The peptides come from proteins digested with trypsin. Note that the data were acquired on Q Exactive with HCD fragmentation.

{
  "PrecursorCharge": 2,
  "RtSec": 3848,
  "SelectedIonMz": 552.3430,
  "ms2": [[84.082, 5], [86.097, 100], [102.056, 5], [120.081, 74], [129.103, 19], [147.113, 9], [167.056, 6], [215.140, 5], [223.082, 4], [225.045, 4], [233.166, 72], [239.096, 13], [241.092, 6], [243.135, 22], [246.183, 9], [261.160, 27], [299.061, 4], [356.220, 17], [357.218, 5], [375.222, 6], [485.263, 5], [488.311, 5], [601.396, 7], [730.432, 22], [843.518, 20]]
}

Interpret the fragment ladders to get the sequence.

Neutral mass 1102.671 Da (precursor m/z 552.3430, 2+).

y ladder, read from the C-terminal end, beginning with water plus a proton (19.018):
y1 147.113: +128.095 = K
y2 246.183: +99.070 = V
y3 375.222: +129.039 = E
y4 488.311: +113.089 = L/I
y5 601.396: +113.085 = L/I
y6 730.432: +129.036 = E
y7 843.518: +113.086 = L/I
Last y -> MH+ (whole peptide): 260.16 = a gap that fits F + L/I (order open)

Partial sequence: <260.16>LELLEVK. L is written for L/I.

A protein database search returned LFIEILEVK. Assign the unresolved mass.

260.16 = LF (calculated 260.152)
The peptide's calculated mass is 1102.664 Da.

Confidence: 99%
Fragment annotation:
imm K-NH3 84.082
imm L/I 86.097
imm E 102.056
imm F 120.081
y1-H2O 129.103
y1 147.113
IE-CO internal 215.140
a2 233.166
IE internal 243.135
y2 246.183
b2 261.160
IEI internal 356.220
y3-H2O 357.218
y3 375.222
EILE internal 485.263
y4 488.311
y5 601.396
y6 730.432
y7 843.518